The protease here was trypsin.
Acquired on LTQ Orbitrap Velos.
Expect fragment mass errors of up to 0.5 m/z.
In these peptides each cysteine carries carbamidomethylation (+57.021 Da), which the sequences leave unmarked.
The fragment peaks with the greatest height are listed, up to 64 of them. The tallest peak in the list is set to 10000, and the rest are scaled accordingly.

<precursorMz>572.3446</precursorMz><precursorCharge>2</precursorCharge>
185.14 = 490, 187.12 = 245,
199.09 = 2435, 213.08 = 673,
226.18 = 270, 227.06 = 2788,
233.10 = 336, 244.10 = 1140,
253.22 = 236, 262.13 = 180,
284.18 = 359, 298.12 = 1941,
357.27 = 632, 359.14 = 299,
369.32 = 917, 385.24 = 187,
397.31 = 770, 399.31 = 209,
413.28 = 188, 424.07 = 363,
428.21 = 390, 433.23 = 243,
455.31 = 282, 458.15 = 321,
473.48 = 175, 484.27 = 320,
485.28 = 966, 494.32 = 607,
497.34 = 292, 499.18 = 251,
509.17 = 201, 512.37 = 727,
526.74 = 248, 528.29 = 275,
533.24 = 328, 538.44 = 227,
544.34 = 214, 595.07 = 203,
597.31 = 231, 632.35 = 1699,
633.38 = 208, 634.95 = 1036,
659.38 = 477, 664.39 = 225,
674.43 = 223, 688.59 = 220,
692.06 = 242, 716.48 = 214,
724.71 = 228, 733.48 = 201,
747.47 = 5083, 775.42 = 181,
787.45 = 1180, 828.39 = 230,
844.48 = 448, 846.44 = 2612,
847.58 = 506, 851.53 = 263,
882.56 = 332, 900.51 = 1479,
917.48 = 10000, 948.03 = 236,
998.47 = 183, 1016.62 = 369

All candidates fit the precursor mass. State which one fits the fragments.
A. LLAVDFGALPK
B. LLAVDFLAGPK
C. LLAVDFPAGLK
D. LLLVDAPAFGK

Choose A, LLAVDFGALPK. Matched b and y ions per candidate: 17 for A, 13 for B, 11 for C and 2 for D.

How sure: 99%
Interpreted peaks: y9 (917.48), y7 (747.47), b2 (227.06), y8 (846.44), a2 (199.09), b3 (298.12), y6 (632.35), b9 (900.51), b8 (787.45), y2 (244.10), y5 (485.28), a4 (369.32), b4 (397.31), b5 (512.37), y3 (357.27), b5-18 (494.32), y8 isotope (847.58), b6 (659.38), y4 (428.21), b9-18 (882.56), a5 (484.27), y2-18 (226.18), y8-18 (828.39), b7 (716.48), y6 isotope (633.38)